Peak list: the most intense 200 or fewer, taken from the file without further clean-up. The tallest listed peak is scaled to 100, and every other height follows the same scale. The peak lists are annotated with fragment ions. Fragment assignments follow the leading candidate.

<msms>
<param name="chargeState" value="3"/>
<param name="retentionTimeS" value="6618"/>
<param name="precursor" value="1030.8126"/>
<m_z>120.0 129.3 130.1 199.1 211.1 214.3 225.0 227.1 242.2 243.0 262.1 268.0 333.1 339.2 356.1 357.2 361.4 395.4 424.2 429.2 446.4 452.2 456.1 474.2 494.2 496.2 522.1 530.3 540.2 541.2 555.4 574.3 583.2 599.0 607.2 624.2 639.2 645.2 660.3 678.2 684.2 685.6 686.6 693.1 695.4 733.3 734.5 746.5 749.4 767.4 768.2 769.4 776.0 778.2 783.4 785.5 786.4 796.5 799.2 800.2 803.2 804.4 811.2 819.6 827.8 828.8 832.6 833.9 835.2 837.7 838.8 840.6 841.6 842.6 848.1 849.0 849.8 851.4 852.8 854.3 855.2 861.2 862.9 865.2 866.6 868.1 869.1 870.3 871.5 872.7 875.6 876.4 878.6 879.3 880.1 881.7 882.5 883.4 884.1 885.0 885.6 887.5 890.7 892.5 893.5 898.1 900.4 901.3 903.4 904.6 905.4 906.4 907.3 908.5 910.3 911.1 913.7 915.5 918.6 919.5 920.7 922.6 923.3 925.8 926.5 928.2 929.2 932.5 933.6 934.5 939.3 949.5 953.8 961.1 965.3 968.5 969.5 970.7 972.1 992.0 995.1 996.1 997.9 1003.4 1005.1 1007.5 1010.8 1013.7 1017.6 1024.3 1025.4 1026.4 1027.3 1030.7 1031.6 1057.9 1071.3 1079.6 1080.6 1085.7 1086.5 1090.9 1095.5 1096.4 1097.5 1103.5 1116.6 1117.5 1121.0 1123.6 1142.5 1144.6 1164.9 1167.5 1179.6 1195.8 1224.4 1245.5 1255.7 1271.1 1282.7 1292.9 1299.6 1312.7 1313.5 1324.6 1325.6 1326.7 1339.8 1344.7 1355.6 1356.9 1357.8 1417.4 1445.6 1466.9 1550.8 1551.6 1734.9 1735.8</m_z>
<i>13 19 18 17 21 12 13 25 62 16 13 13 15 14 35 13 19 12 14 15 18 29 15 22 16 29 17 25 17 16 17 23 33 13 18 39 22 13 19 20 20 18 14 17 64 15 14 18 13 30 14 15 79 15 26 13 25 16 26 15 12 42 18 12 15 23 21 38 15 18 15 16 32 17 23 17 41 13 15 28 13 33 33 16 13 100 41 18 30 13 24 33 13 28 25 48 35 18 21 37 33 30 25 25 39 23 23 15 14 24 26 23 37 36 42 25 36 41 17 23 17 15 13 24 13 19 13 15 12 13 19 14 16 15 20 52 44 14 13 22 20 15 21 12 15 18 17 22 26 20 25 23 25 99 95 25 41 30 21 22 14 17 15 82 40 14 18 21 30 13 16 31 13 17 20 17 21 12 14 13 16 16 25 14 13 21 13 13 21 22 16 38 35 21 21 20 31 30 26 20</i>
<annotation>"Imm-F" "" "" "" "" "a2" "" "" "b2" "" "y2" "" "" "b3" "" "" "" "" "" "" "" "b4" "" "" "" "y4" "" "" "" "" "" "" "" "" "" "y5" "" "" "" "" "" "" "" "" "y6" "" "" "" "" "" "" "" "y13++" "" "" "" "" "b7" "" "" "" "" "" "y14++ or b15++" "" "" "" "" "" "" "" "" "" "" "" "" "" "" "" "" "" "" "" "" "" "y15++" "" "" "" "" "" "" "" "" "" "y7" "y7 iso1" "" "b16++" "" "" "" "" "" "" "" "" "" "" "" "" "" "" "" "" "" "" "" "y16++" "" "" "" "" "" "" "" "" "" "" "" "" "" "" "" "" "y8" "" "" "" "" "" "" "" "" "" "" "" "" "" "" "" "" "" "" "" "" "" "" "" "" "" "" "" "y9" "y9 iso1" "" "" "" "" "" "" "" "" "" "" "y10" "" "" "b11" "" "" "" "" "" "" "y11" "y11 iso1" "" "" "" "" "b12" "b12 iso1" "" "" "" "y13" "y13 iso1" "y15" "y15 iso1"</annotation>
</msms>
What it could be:
1. LQPLPSC[Carbamidomethyl]EVC[Carbamidomethyl]ATPSPEEVQSWAQSFDK, 99%
Explained intensity: 22%
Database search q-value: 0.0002
Protein: Regulator of G-protein signaling 19 (RGS19, P49795)
Protein positions: 67-93
Measured neutral mass: 3089.416 Da
Residues whose order the peaks leave open: L1-Q2, P5-C7, E8-A11, P13-S14, P15-E16, S24-F25, D26-K27

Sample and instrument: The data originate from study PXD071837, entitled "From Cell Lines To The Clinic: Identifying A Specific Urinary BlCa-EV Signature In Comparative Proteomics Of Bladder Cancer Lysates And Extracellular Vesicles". The sample analysed here came from Homo sapiens. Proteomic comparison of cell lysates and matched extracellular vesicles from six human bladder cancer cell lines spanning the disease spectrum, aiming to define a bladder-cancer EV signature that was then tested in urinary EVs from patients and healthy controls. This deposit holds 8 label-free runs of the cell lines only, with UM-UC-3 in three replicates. Digestion was done with trypsin. The fragmentation method was HCD, and the measurements were made on Orbitrap Eclipse. MS2 resolution: low (0.5 m/z tolerance).